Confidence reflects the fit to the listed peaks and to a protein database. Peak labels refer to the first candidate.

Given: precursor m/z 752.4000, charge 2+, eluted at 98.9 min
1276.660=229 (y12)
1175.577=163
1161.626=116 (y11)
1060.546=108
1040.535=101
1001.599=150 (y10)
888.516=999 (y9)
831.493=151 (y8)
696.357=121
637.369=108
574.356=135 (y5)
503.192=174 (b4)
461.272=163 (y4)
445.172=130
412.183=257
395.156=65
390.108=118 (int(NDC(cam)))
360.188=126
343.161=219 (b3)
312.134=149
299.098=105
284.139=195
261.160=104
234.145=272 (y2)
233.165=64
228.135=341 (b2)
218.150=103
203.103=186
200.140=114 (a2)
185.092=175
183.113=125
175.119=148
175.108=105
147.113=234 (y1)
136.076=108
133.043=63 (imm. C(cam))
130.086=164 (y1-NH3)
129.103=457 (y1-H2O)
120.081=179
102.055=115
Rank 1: INDC(cam)IGGTVLNISK
Confidence in the match: probable
Competing matches: none
Modified residues: carbamidomethylation on C4
Formula: C63H110N18O22S
Monoisotopic mass: 1502.7763 Da
Precursor mass error: +6.1 ppm
Cleavages seen: 9 of 13
Protein: Ribosomal L1 domain-containing protein 1 (RSL1D1, O76021)
Species: Homo sapiens
Measured neutral mass: 1502.785 Da
Order taken from the database: I1-N2, G7-V9, N11-I12

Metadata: The biological source of the sample is Homo sapiens. Sample details: strain: K562; material: nuclear fraction; extract: total protein; method: nanoLC-MS/MS Q Exactive Plus, data-dependent. The fragments were produced by HCD.